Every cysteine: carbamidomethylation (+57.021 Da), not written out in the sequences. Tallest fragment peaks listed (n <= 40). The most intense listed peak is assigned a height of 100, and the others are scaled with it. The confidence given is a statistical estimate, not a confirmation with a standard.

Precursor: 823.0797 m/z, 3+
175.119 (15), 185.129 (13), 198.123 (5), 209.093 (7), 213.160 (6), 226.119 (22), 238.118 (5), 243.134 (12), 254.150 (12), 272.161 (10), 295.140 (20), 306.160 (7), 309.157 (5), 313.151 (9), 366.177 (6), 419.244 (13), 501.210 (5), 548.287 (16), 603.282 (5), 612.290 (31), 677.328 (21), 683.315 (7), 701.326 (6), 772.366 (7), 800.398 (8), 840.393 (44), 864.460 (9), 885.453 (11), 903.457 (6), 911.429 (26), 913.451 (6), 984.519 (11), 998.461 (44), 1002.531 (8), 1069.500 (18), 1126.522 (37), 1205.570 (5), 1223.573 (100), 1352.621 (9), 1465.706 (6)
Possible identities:
1) ALSLGTCSLVLEPGASAYEELMR [confident]
Molecular formula: C106H175N27O36S2
Calculated mass: 2466.2134 Da
Share of listed intensity explained: 85%
Protein: Carbohydrate kinase (OGH68_34225, A0ABY6IJF9)
Position in protein: 121-143
Taxon: Streptomyces peucetius
Residues the ladder does not order: A1-L2, L4-L9
Interpreted peaks:
175.119	y1
185.129	b2
213.160	int. LV
226.119	int. PGA
243.134	int. LE
254.150	b3-H2O
272.161	b3
306.160	y2
313.151	int. PGAS
419.244	y3
548.287	y4
603.282	y11-H2O++
612.290	y11++
677.328	y5
772.366	b8-H2O
840.393	y6
885.453	b9-H2O
903.457	b9
911.429	y7
984.519	b10-H2O
998.461	y8
1002.531	b10
1069.500	y9
1126.522	y10
1205.570	y11-H2O
1223.573	y11
1352.621	y12
1465.706	y13

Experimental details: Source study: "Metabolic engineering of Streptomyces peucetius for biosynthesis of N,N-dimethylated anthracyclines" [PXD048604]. Derived from Streptomyces peucetius subsp. caesius. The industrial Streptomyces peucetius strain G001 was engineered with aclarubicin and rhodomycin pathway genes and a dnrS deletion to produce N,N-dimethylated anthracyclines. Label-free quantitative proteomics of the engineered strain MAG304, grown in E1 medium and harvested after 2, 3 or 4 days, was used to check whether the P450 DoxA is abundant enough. Digestion was done with trypsin. Which instrument and fragmentation? Q Exactive HF and HCD.